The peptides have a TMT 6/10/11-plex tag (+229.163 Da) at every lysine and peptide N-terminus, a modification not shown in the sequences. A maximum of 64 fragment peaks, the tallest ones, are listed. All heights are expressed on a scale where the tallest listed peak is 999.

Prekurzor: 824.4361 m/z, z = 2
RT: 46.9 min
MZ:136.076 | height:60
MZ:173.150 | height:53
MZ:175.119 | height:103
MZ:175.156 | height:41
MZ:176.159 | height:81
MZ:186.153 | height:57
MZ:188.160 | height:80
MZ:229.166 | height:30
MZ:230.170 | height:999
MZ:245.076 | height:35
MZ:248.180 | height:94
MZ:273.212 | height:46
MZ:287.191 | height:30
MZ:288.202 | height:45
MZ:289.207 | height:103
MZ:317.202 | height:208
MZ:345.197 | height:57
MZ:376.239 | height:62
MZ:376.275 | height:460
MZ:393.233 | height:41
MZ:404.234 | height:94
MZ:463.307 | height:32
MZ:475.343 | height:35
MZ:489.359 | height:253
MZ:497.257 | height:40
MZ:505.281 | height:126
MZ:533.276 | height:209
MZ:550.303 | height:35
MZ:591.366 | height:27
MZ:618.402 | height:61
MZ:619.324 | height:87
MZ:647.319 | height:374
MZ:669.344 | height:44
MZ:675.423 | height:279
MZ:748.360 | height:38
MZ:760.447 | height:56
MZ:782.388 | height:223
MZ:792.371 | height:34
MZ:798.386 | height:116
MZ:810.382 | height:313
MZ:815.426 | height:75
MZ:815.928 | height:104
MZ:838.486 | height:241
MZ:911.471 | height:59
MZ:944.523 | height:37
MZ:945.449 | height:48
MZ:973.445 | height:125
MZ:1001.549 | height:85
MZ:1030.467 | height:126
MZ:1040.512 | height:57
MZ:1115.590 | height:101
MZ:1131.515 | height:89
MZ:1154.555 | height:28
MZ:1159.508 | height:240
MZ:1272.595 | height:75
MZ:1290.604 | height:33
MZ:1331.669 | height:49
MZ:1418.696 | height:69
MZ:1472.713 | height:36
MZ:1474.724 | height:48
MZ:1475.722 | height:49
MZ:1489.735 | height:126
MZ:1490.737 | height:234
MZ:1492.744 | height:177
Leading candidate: SSENYYGELK
Confidence: 99%
Elemental formula: C68[13C]8H116N14[15N]2O24 | Theoretical neutral mass: 1646.8557 Da | Backbone bonds with an ion: 9 of 9 | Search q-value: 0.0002 | Source protein: Protein Loquacious (loqs, Q9VJY9) | Species: Drosophila melanogaster | Neutral mass: 1646.858 Da | Order taken from the database: none
Assigned peaks: 230.170 -> intact tag, 376.275 -> y1, 647.319 -> b4, 810.382 -> b5, 675.423 -> y4, 489.359 -> y2, 838.486 -> y5, 1159.508 -> b8, 782.388 -> a5, 533.276 -> b3, 317.202 -> b1, 505.281 -> a3, 1030.467 -> b7, 973.445 -> b6, 815.928 -> p-NH3 2+, 289.207 -> a1, 1115.590 -> y7, 404.234 -> b2, 1131.515 -> a8, 619.324 -> a4, 1001.549 -> y6, 1272.595 -> b9, 815.426 -> p-H2O 2+, 376.239 -> a2, 618.402 -> y3, 136.076 -> immonium Y, 1331.669 -> y9, 945.449 -> a6, 792.371 -> b5-H2O

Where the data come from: The sample was obtained from Drosophila melanogaster. Recorded for this sample: run type: fraction series; strain: w1118; material: thorax (skeletal muscle), male; mixed conditions: age 1 week and 8 weeks; fraction: 9. For digestion, trypsin was used. Tandem mass spectra were obtained on Orbitrap Fusion by means of HCD fragmentation.